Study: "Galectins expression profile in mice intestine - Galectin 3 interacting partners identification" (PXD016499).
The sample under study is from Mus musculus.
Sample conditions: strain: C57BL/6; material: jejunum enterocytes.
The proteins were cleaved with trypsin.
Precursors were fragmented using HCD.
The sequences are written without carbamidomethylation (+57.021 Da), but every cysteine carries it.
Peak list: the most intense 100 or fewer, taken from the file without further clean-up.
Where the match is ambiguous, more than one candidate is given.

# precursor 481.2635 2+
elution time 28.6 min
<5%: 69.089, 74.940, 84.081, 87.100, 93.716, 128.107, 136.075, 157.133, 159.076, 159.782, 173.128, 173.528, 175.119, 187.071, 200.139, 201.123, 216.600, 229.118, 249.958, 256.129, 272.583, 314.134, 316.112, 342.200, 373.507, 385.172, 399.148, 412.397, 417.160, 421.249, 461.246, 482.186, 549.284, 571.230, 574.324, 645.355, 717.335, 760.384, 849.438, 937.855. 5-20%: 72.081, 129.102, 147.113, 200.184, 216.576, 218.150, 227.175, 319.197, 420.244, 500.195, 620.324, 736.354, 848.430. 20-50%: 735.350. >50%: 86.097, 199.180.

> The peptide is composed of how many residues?
Length: 9 residues.

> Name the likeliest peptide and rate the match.
LIDAETTAK - 0.99

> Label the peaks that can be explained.
147.113 (y1+), 218.150 (y2+), 319.197 (y3+), 420.244 (y4+), 549.284 (y5+), 620.324 (y6+), 735.350 (y7+), 848.430 (y8+), 227.175 (b2+), 342.200 (b3+), 129.102 (y1-H2O+), 200.139 (y2-H2O+), 201.123 (y2-NH3+), 717.335 (y7-H2O+), 199.180 (a2+), 159.076 (int. DA-CO), 187.071 (int. DA), 229.118 (int. ID), 316.112 (int. DAE), 417.160 (int. DAET), 84.081 (Imm-K-NH3), 86.097 (Imm-L/I), 87.100 (Imm-L/I iso1), 200.184 (a2+ iso1), 421.249 (y4+ iso1), 736.354 (y7+ iso1), 849.438 (y8+ iso1)

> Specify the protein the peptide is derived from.
Triokinase/FMN cyclase (Tkfc, Q8VC30), residues 326 to 334.

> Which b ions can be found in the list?
b2 and b3.

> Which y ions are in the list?
y1, y2, y3, y4, y5, y6, y7 and y8.

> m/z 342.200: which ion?
It is b3+ at m/z 342.200: the first 3 residues (LID), charge 1+.